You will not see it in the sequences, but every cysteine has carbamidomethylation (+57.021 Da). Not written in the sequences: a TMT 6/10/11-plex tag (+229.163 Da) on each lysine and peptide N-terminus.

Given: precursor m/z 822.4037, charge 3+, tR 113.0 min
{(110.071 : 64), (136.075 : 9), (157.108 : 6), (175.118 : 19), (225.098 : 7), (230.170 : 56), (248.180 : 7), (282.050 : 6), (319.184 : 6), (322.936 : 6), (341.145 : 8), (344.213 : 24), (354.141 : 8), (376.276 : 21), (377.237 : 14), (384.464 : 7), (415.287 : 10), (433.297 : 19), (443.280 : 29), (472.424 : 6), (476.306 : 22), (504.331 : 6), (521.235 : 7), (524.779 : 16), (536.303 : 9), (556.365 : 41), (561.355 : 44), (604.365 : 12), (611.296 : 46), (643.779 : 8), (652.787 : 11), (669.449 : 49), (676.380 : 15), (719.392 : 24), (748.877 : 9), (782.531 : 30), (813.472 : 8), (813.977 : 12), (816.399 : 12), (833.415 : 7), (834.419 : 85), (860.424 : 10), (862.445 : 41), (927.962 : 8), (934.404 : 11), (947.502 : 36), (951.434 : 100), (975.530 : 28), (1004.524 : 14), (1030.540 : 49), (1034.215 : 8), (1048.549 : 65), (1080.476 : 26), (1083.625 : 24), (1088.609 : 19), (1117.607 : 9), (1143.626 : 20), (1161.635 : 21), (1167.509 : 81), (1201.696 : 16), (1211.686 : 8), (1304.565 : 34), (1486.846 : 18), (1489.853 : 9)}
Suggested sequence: FVQDDLTIHSEPQDYCLR
Estimated confidence: high
Alternative assignments: none in contention
Modified residues: only the fixed ones; Calculated mass: 2464.1896 Da; Mass error: -0.1 ppm; Cleavages seen: 13 of 17; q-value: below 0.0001; Organism: Felis catus; Observed mass: 2464.189 Da; Order not shown by the fragments: P12-D14, Y15-L17
Ions assigned: y1 (175.118), y4 (611.296), y7 (951.434), y8 (1080.476), y9 (1167.509), y10 (1304.565), y10 2+ (652.787), y13 2+ (816.399), b1 (377.237), b2 (476.306), b3 (604.365), b4 (719.392), b5 (834.419), b6 (947.502), b7 (1048.549), b8 (1161.635), b14 2+ (927.962), y1-H2O (157.108), y7-NH3 (934.404), y10-H2O 2+ (643.779), b7-H2O (1030.540), b8-H2O (1143.626), b11-H2O 2+ (748.877), internal HS (225.098), internal PQD (341.145), internal HSE (354.141), Imm-H (110.071), Imm-Y (136.075), whole tag (230.170)

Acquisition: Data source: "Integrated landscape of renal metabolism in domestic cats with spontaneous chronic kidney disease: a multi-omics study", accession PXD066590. Organism: Felis catus. The study profiles metabolic reprogramming in the kidneys of domestic cats with spontaneous chronic kidney disease, comparing healthy controls, early-stage (IRIS 1/2) and late-stage (IRIS 3/4) CKD. Renal cortex and medulla proteomes were measured with TMT 6-plex multiplexing, with pooled reference channels in every set, alongside serum metabolomics and tissue RNA-seq. Sample conditions: material: kidney cortex. Proteins were cut into peptides with trypsin. Instrument of acquisition: Orbitrap Fusion Lumos.